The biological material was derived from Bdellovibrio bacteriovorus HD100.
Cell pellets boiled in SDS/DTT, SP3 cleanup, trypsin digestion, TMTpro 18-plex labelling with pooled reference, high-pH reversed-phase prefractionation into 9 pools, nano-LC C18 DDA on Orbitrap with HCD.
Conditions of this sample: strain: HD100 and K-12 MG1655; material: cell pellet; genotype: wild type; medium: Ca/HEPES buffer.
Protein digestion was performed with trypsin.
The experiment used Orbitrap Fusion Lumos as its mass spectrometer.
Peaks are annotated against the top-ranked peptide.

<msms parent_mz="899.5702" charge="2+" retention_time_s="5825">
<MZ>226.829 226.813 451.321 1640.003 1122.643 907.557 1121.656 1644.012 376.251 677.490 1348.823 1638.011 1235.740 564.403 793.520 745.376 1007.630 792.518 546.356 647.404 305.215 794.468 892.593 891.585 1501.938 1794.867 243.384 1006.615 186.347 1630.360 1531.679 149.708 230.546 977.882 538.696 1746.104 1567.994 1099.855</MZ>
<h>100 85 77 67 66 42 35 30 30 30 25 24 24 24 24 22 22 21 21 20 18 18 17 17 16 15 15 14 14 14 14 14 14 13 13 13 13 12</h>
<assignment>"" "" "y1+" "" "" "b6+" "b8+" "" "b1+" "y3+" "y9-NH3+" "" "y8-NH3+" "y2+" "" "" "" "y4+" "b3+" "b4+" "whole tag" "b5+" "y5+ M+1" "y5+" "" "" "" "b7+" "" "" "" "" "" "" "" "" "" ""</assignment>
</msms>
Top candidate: (tmtpro)-AGLTFLVDLIK(tmtpro) (confident)
Formula: C73[13C]14H146N14[15N]4O21; Monoisotopic mass: 1797.1261 Da; Matched intensity: 41%; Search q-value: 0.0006; From protein: Maltose/maltodextrin-binding periplasmic protein (malE, P0AEX9); Protein's organism: Escherichia coli; Residues the ladder does not order: G2-L3